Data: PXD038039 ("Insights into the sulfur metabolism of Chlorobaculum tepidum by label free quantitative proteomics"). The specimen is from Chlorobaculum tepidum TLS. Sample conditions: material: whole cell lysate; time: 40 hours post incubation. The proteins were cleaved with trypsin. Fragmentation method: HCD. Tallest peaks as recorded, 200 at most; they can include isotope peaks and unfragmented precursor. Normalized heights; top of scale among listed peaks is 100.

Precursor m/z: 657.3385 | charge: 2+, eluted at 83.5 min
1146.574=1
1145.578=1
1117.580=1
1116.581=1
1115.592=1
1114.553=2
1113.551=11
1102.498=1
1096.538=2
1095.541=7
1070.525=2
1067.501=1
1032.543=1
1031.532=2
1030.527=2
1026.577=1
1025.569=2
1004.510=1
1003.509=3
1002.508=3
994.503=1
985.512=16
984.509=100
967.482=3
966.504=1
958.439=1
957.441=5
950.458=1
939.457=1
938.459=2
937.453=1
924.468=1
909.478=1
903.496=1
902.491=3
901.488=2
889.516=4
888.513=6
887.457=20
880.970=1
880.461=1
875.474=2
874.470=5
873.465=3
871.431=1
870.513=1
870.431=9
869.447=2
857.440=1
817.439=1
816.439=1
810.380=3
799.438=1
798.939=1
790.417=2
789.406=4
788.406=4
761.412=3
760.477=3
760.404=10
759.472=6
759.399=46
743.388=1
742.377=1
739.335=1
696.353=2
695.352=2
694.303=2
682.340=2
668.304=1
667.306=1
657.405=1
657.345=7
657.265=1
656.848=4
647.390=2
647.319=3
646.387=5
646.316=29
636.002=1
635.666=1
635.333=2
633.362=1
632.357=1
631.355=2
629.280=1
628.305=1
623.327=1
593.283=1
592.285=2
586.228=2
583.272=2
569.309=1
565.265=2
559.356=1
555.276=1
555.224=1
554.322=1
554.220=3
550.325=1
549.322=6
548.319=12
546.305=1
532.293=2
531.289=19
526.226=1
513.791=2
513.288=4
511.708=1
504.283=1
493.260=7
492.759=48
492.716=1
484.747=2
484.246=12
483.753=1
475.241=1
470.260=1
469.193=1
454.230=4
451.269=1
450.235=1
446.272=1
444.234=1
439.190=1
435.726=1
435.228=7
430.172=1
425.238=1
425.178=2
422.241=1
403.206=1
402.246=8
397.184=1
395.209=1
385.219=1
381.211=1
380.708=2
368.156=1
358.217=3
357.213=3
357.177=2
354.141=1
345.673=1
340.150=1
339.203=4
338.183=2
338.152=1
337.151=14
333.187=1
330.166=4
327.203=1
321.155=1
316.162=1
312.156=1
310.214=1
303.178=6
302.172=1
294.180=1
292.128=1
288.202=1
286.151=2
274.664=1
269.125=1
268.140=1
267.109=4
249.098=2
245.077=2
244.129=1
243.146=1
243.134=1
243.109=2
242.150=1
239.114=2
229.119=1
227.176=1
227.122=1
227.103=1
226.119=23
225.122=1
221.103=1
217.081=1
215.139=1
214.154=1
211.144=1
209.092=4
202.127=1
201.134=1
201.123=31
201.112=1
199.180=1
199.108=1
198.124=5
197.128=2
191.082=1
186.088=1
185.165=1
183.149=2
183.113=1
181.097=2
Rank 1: SLEPQLDEVQR - near certain
Elemental formula: C55H92N16O21 | Precursor mass error: +0.1 ppm | Matched intensity: 66% | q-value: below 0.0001 | Source protein: MoaA/nifB/pqqE family protein (CT1749, Q8KBN6) | Protein positions: 229-239 | Protein's organism: Chlorobaculum tepidum | Neutral mass: 1312.662 Da | Residues whose order the peaks leave open: S1-L2, Q10-R11
Ion assignments: 303.178 y2, 402.246 y3, 531.289 y4, 646.316 y5, 759.399 y6, 887.457 y7, 444.234 y7^2, 984.509 y8, 492.759 y8^2, 1113.551 y9, 201.123 b2, 330.166 b3, 555.276 b5, 286.151 y2-NH3, 385.219 y3-NH3, 628.305 y5-H2O, 742.377 y6-NH3, 869.447 y7-H2O, 870.431 y7-NH3, 435.228 y7-H2O^2, 966.504 y8-H2O, 967.482 y8-NH3, 483.753 y8-H2O^2, 484.246 y8-NH3^2, 1095.541 y9-H2O, 183.113 b2-H2O, 312.156 b3-H2O, 302.172 a3, 198.124 internal-PQ-CO, 199.108 internal-EP-CO, 209.092 internal-EP-H2O, 214.154 internal-QL-CO, 215.139 internal-LE-CO, 217.081 internal-DE-CO, 225.122 internal-LE-H2O, 226.119 internal-PQ, 227.103 internal-EP, 229.119 internal-LD, 242.150 internal-QL, 243.134 internal-LE, 245.077 internal-DE, 339.203 internal-PQL, 357.177 internal-QLD, 454.230 internal-PQLD, 583.272 internal-PQLDE, 682.340 internal-PQLDEV, 202.127 b2 13C, 227.122 internal-PQ 13C, 435.726 y7-H2O^2 13C, 484.747 y8-NH3^2 13C, 493.260 y8^2 13C, 532.293 y4 13C, 647.319 y5 13C, 760.404 y6 13C, 761.412 y6 13C2, 871.431 y7-NH3 13C, 985.512 y8 13C, 1096.538 y9-H2O 13C, 1114.553 y9 13C
Likely also present: SGYQRPVIEGGQM[Oxidation]PIYR, 3+, precursor 656.33. Ions: 338.183 y2, 451.269 y3, 548.319 y4, 592.285 b5, 695.352 y5, 788.406 b7, 901.488 b8, 937.453 y8, 1030.527 b9